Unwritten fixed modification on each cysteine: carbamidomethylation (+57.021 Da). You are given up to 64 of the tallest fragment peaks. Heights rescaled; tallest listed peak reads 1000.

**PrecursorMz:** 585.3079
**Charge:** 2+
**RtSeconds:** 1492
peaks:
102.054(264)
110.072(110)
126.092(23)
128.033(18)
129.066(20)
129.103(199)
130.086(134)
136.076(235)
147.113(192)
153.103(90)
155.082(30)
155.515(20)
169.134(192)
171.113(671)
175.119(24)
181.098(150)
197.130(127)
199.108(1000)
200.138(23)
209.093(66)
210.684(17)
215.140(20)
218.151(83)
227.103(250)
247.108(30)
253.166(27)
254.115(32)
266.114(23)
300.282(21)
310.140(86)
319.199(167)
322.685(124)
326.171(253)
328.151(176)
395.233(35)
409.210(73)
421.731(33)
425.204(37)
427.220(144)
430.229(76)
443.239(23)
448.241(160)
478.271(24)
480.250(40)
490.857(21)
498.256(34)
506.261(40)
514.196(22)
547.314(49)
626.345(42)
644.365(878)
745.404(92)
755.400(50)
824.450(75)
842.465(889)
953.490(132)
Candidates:
1. TPEPTPVETAK: confident
Modified residues: none
Elemental formula: C51H84N12O19
Monoisotopic mass: 1168.5976 Da
Share of listed intensity explained: 86%
Bonds covered: 9 of 10
Precursor neutral mass: 1168.601 Da
Order not fixed by the main ion series: T1-P2
Marked peaks: 147.11 is y(1), 218.15 is y(2), 319.20 is y(3), 448.24 is y(4), 547.31 is y(5), 644.37 is y(6), 322.69 is y(6)(2+), 745.40 is y(7), 842.47 is y(8), 421.73 is y(8)(2+), 199.11 is b(2), 328.15 is b(3), 425.20 is b(4), 129.10 is y(1)-18, 130.09 is y(1)-17, 200.14 is y(2)-18, 430.23 is y(4)-18, 824.45 is y(8)-18, 953.49 is y(9)-18, 181.10 is b(2)-18, 310.14 is b(3)-18, 171.11 is a(2), 169.13 is PV-28 internal, 197.13 is PV internal, 209.09 is PE-18 internal, 227.10 is PE internal, 326.17 is PVE internal, 395.23 is PTPV internal, 427.22 is TPVE internal, 498.26 is PVETA internal, 102.05 is Imm-E

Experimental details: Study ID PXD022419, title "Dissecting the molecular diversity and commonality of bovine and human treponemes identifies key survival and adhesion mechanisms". Proteolytic enzyme: trypsin. For these measurements the instrument was Q Exactive.